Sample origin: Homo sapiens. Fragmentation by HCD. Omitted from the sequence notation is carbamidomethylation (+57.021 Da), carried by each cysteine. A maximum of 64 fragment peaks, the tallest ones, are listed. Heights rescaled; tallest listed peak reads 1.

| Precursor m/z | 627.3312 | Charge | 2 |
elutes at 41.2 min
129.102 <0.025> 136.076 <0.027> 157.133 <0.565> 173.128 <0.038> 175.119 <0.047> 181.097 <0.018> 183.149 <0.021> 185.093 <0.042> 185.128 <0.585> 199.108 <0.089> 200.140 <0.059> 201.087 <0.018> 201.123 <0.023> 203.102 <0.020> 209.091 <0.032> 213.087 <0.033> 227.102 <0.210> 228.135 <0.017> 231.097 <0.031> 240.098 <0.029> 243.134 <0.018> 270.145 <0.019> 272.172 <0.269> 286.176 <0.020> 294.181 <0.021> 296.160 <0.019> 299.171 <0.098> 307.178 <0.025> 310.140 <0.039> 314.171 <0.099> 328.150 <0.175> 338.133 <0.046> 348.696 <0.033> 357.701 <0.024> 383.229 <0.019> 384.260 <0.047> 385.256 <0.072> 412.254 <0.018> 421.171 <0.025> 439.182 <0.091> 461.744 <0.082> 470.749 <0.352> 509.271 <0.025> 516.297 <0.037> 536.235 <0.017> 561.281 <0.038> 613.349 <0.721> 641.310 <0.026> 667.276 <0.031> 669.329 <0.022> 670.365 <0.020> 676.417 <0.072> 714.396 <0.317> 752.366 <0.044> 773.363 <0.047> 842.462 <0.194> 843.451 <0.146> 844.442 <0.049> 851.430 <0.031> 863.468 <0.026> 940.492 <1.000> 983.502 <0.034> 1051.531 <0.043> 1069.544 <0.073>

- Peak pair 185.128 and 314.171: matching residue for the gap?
  gap=129.043; residue=glutamate (E); residue mass=129.043

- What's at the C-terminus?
  R, arginine.

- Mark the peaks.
  157.133	a2
175.119	y1
181.097	TP-18 internal
185.128	b2
199.108	TP internal
203.102	ET-28 internal
209.091	EP-18 internal
213.087	ET-18 internal
227.102	EP internal
231.097	ET internal
243.134	LE internal
272.172	y2
286.176	a3
296.160	b3-18
307.178	y5(2+)
310.140	PET-18 internal
314.171	b3
328.150	PET internal
348.696	y6-18(2+)
357.701	y6(2+)
385.256	y3
461.744	y8-18(2+)
470.749	y8(2+)
516.297	y4
613.349	y5
641.310	b6
669.329	PETPML internal
714.396	y6
940.492	y8
1051.531	y9-18
1069.544	y9

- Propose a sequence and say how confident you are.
  #1 ALEPETPMLPR (prob. 99%)

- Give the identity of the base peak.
  m/z 940.492 represents y8, namely the last 8 residues (PETPMLPR), charge 1+.